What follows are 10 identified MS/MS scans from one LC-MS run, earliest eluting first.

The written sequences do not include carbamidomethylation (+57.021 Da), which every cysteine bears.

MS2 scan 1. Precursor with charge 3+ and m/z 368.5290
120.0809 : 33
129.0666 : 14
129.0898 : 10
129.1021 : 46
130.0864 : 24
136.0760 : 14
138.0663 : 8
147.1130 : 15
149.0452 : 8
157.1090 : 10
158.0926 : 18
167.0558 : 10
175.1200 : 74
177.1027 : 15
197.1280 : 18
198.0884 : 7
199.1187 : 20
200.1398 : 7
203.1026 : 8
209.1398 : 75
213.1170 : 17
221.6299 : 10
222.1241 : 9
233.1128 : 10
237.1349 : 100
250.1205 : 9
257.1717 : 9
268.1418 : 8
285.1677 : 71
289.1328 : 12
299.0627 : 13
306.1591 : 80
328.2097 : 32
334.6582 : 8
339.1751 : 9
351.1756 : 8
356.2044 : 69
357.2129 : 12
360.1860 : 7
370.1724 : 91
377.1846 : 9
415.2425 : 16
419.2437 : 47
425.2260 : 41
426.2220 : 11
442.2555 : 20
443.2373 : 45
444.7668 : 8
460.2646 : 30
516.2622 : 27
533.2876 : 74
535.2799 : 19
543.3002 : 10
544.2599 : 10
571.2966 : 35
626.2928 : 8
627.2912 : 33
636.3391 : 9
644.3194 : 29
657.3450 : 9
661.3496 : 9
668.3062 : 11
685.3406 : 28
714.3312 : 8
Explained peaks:
- y1 +R, 175.1200
- y2 +M, 306.1591
- y3 +L, 419.2437
- y4 +N, 533.2876
- y5 +Q, 661.3496
- b2 +RQ, 285.1677
- b3 +A, 356.2044
- b4 +S, 443.2373
- b4^2, 222.1241
- b5 +Q, 571.2966
- b6 +N, 685.3406
- y1-18, 157.1090
- y1-17, 158.0926
- y2-17, 289.1328
- y4-17, 516.2622
- y5-17, 644.3194
- b2-17, 268.1418
- b3-17, 339.1751
- b4-18, 425.2260
- b4-18^2, 213.1170
- b6-17, 668.3062
- b6-17^2, 334.6582
- a2, 257.1717
- a3, 328.2097
- a4, 415.2425
- a5, 543.3002
- a6, 657.3450
Ranked matches:
* RQASQNLMR, probability 99%
PTMs: none | Chemical formula: C43H78N18O14S | Matched intensity: 52%

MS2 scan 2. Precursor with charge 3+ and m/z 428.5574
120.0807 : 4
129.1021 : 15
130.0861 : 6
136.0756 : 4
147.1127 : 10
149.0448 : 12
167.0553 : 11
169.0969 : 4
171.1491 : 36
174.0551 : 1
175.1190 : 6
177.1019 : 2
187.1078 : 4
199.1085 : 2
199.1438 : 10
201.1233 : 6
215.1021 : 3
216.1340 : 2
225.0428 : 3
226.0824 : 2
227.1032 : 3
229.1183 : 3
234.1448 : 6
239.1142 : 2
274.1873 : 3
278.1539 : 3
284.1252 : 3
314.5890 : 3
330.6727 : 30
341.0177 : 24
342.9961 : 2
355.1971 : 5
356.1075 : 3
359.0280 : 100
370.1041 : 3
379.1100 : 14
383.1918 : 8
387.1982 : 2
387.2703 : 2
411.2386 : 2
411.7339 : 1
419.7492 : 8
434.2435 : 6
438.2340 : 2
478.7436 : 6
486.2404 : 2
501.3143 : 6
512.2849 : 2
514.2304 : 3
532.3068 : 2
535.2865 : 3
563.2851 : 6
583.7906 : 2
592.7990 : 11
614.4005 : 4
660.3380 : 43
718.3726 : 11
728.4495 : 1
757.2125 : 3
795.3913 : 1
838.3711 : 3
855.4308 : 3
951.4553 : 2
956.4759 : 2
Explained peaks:
- y1 +K, 147.1127
- y2 +S, 234.1448
- y6, 532.3068
- y8 +GE, 718.3726
- y9 +H, 855.4308
- y10 +T, 956.4759
- y10^2, 478.7436
- y11^2 +L, 535.2865
- y12^2 +D, 592.7990
- b2 +VD, 215.1021
- y1-18, 129.1021
- y1-17, 130.0861
- y2-18, 216.1340
- y12-18^2, 583.7906
- a2, 187.1078
Ranked matches:
* VDLTHGEGAGLSK, probability 90%
PTMs: none | Chemical formula: C54H90N16O20 | Matched intensity: 18%

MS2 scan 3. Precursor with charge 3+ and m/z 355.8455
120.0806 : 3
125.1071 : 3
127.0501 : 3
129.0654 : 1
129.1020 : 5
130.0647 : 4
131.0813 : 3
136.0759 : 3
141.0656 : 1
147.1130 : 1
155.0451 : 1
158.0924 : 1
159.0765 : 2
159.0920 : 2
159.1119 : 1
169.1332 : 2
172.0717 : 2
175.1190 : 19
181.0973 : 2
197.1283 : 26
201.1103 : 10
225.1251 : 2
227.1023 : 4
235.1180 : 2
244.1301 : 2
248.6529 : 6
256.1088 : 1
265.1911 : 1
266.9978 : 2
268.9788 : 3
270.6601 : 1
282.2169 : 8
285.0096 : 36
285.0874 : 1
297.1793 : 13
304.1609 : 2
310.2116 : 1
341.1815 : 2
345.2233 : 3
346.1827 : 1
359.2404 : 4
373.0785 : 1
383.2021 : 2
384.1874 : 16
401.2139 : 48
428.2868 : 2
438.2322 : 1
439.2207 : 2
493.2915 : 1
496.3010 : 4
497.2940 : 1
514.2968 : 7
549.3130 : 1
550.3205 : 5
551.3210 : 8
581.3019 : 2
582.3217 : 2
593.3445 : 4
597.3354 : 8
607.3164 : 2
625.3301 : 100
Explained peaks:
- y1 +R, 175.1190
- y3 +LA, 359.2404
- y4 +H, 496.3010
- y4^2, 248.6529
- y5^2 +P, 297.1793
- b2 +GN, 172.0717
- y1-17, 158.0924
- y6-17^2, 346.1827
- y7-17^2, 439.2207
- b2-17, 155.0451
- imm. W, 159.0920
Ranked matches:
* GNWDPHLAR, probability 90%
PTMs: none | Chemical formula: C47H68N16O13 | Matched intensity: 14%

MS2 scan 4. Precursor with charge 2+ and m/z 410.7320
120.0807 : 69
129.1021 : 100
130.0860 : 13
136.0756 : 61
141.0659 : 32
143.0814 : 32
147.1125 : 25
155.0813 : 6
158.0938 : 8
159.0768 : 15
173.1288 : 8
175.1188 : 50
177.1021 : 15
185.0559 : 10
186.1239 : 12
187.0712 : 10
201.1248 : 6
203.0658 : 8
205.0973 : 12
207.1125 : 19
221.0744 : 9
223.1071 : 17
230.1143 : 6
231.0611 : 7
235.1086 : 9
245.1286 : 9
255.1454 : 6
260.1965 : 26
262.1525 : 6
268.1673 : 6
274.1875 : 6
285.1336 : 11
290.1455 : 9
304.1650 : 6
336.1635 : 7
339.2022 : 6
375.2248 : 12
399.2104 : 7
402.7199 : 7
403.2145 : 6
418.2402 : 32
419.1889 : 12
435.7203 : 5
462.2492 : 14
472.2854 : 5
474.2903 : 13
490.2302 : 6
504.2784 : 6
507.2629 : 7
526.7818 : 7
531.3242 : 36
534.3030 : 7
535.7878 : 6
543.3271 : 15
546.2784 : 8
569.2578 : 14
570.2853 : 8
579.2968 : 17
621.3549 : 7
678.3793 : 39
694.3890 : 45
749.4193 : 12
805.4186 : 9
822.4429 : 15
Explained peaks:
- y1 +K, 147.1125
- y2 +I, 260.1965
- y3 +D, 375.2248
- y4 +V, 474.2903
- y5 +F, 621.3549
- y6 +G, 678.3793
- y7 +A, 749.4193
- b2 +AA, 143.0814
- y1-18, 129.1021
- y1-17, 130.0860
- internal GFV, 304.1650
- internal GFVD, 419.1889
- imm. F, 120.0807
Ranked matches:
* AAGFVDIK, probability 99%
PTMs: none | Chemical formula: C38H61N9O11 | Matched intensity: 35%

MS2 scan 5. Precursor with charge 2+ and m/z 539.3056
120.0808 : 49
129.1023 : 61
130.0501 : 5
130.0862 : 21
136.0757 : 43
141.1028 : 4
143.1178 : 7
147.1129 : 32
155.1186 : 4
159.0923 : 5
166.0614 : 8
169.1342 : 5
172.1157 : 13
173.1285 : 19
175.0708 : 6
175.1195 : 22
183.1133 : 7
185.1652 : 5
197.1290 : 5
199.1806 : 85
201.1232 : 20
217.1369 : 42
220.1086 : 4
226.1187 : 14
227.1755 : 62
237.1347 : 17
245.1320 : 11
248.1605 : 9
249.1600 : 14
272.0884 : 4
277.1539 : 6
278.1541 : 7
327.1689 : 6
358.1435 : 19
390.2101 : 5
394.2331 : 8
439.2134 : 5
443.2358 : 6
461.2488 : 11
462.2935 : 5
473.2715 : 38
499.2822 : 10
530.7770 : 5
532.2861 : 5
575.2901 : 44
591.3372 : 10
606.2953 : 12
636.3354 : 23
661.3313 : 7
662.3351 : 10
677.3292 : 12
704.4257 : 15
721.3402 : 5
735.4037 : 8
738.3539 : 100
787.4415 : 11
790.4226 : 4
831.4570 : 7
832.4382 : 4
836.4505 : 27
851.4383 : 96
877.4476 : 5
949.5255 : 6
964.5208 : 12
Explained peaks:
- y1 +R, 175.1195
- y3 +QS, 390.2101
- y4 +A, 461.2488
- y5 +N, 575.2901
- y6 +Y, 738.3539
- y7 +I, 851.4383
- y8 +L, 964.5208
- b2 +LL, 227.1755
- y4-18, 443.2358
- a2, 199.1806
- internal IY-28, 249.1600
- internal IY, 277.1539
- imm. Y, 136.0757
Ranked matches:
* LLIYNAQSR, probability 99%
PTMs: none | Chemical formula: C48H80N14O14 | Matched intensity: 44%

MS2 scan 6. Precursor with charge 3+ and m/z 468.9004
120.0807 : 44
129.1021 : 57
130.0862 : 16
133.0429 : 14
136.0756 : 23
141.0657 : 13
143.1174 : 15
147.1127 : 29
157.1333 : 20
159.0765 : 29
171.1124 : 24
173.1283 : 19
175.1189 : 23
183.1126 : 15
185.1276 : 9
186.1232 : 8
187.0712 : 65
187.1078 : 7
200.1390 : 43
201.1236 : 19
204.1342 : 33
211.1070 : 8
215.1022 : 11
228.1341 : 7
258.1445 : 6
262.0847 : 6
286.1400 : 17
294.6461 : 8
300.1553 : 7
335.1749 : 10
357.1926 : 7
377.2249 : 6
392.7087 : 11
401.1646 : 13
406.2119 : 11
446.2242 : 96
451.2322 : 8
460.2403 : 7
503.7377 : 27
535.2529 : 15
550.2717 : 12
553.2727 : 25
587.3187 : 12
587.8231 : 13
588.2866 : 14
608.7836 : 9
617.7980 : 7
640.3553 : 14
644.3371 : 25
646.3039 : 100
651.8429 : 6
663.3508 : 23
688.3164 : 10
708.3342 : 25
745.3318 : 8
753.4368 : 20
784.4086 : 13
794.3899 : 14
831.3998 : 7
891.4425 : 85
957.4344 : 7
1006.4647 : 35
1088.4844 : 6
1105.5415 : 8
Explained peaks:
- y1 +K, 147.1127
- y2 +G, 204.1342
- y3 +M, 335.1749
- y4 +A, 406.2119
- y5 +E, 535.2529
- y6 +K, 663.3508
- y7 +M, 794.3899
- y8 +P, 891.4425
- y8^2, 446.2242
- y9 +D, 1006.4647
- y9^2, 503.7377
- y10 +V, 1105.5415
- y10^2, 553.2727
- y11^2 +E, 617.7980
- y12^2 +G, 646.3039
- b2 +IG, 171.1124
- b3 +E, 300.1553
- y1-18, 129.1021
- y1-17, 130.0862
- y2-18, 186.1232
- y2-17, 187.1078
- y11-18^2, 608.7836
- a2, 143.1174
- internal GE-28, 159.0765
- internal GE, 187.0712
- internal VD, 215.1022
- internal KE, 258.1445
- internal GEV, 286.1400
- internal PMK, 357.1926
- internal GEVD, 401.1646
- internal PMKEAM, 688.3164
Ranked matches:
* IGEVDPMKEAMGK, probability 99%
PTMs: none | Chemical formula: C59H101N15O20S2 | Matched intensity: 63%

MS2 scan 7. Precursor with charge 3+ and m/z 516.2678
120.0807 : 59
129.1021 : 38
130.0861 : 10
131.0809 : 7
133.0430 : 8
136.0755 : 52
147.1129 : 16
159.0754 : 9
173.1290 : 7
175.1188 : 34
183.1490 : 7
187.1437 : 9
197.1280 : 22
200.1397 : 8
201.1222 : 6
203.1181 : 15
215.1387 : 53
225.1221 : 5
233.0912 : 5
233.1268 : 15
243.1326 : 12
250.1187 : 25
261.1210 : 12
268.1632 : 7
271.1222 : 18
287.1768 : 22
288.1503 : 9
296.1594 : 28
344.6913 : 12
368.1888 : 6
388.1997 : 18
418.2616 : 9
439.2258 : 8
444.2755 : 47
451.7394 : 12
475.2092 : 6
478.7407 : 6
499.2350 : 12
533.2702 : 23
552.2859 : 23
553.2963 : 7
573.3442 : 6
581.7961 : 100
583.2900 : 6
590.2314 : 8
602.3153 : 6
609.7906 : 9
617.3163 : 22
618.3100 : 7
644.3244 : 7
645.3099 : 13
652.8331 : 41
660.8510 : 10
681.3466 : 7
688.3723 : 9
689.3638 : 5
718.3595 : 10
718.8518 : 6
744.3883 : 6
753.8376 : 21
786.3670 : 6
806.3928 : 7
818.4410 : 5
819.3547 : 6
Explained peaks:
- y1 +R, 175.1188
- y4 +LRE, 573.3442
- y4^2, 287.1768
- y5 +D, 688.3723
- y5^2, 344.6913
- y7^2 +VD, 451.7394
- y8^2 +Y, 533.2702
- y9^2 +P, 581.7961
- y10^2 +A, 617.3163
- y11^2 +A, 652.8331
- b2 +EI, 243.1326
- b7, 744.3883
- y6-17, 786.3670
- y11-17^2, 644.3244
- b2-18, 225.1221
- b3-18, 296.1594
- a2, 215.1387
- internal PY-28, 233.1268
- internal PY, 261.1210
- imm. Y, 136.0755
Ranked matches:
* EIAAPYVDDLRER, probability 99%
PTMs: none | Chemical formula: C67H107N19O23 | Matched intensity: 46%

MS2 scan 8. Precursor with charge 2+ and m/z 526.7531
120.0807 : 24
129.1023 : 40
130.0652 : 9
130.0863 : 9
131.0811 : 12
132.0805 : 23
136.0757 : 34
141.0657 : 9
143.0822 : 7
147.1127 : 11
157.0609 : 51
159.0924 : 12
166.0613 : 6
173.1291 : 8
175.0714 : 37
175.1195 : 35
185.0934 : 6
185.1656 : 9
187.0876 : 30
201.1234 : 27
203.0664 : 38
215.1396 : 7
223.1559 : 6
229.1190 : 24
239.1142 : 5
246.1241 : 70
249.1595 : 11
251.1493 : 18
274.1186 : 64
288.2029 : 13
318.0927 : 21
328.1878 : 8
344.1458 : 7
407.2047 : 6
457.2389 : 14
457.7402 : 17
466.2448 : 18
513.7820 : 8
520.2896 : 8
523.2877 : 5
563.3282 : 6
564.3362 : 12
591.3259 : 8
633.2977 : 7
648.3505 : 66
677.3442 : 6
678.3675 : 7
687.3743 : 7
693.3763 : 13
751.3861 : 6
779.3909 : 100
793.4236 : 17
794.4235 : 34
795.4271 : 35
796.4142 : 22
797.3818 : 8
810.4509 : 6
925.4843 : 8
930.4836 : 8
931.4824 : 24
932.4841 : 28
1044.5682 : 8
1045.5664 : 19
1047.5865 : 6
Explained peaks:
- y1 +R, 175.1195
- y3 +TM, 407.2047
- y4 +I, 520.2896
- y5 +A, 591.3259
- y6 +G, 648.3505
- y7 +M, 779.3909
- b2 +SW, 274.1186
- a2, 246.1241
- imm. W, 159.0924
Ranked matches:
* SWMGAITMR, probability 99%
PTMs: none | Chemical formula: C45H73N13O12S2 | Matched intensity: 30%

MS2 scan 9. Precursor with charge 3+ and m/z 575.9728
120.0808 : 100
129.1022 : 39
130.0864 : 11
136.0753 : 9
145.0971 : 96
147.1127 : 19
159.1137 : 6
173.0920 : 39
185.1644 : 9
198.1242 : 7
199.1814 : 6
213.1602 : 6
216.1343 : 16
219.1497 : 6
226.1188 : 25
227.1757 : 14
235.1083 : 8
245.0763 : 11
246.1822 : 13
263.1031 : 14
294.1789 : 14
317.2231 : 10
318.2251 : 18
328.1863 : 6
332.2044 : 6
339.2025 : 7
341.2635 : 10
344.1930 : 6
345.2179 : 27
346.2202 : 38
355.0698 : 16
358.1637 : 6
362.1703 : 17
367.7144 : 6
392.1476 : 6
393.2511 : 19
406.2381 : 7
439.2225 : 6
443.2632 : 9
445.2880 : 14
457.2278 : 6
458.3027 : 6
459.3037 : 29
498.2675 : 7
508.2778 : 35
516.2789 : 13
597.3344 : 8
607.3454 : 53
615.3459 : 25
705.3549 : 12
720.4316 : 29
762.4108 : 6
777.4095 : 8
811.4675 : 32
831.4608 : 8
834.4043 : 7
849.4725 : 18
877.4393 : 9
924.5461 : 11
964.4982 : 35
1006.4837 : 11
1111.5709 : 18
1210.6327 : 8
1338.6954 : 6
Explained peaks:
- y1 +K, 147.1127
- y2 +V, 246.1822
- y3 +F, 393.2511
- y4 +D, 508.2778
- y5 +V, 607.3454
- y6 +L, 720.4316
- y7 +E, 849.4725
- y8 +D, 964.4982
- y9 +F, 1111.5709
- y10 +V, 1210.6327
- y11 +Q, 1338.6954
- y13^2 +SK, 777.4095
- b2 +TA, 173.0920
- b5 +SKQ, 516.2789
- b6 +V, 615.3459
- b7 +F, 762.4108
- b8 +D, 877.4393
- b8^2, 439.2225
- b9 +E, 1006.4837
- y1-18, 129.1022
- y1-17, 130.0864
- y7-18, 831.4608
- b5-18, 498.2675
- b6-18, 597.3344
- a2, 145.0971
- internal LV-28, 185.1644
- internal SK-18, 198.1242
- internal LV, 213.1602
- internal SK, 216.1343
- internal FD-28, 235.1083
- internal DE, 245.0763
- internal FD, 263.1031
- internal LVD, 328.1863
- internal SKQ, 344.1930
- internal DEL, 358.1637
- internal VFD, 362.1703
- internal FDE, 392.1476
- internal SKQV, 443.2632
- internal DELV, 457.2278
- imm. F, 120.0808
Ranked matches:
* TASKQVFDELVDFVK, probability 99%
PTMs: none | Chemical formula: C79H124N18O25 | Matched intensity: 70%

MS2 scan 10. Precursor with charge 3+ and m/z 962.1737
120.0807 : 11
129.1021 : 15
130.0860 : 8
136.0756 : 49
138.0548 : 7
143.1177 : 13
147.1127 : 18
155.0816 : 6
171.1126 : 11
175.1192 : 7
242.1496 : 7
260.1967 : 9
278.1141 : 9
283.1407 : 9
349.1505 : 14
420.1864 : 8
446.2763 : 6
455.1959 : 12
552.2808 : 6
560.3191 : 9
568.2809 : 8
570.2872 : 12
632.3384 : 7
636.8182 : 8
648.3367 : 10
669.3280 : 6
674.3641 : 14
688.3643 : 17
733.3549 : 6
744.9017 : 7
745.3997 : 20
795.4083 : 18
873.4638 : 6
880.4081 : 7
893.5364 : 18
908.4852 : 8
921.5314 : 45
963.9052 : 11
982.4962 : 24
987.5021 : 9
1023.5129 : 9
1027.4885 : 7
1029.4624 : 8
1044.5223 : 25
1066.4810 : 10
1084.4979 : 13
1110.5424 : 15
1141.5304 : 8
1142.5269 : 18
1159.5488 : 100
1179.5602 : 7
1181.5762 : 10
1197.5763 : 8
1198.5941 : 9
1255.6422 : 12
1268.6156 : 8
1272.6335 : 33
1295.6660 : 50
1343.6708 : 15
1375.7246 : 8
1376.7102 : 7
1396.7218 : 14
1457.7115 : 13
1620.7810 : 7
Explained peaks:
- y1 +R, 175.1192
- y11, 1295.6660
- y11^2, 648.3367
- y12 +T, 1396.7218
- y17^2, 982.4962
- b7, 921.5314
- b11, 1375.7246
- b11^2, 688.3643
- b12^2 +I, 744.9017
- b21^2, 1255.6422
- y10-17, 1181.5762
- a7, 893.5364
- internal PPME, 455.1959
- internal PPMEI, 568.2809
- internal PPMEIT, 669.3280
- imm. F, 120.0807
- imm. Y, 136.0756
Ranked matches:
* RKVNFYIPPMEITPSDMTYLILSR, probability 90%
PTMs: none | Chemical formula: C132H210N32O36S2 | Matched intensity: 34%
Looks chimeric with: AVATYALTLHDVYSAEASDLYNTLER/3 at m/z 962.81, with b2 171.1126, b3 242.1496, y5 632.3384, y7 908.4852, y8 1023.5129, y9 1110.5424

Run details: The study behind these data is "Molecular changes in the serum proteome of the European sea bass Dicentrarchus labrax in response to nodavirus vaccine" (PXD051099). In terms of species, the sample is from Dicentrarchus labrax. Conditions of this sample: material: blood serum. The proteins underwent trypsin digestion. Run on Orbitrap Exploris 480.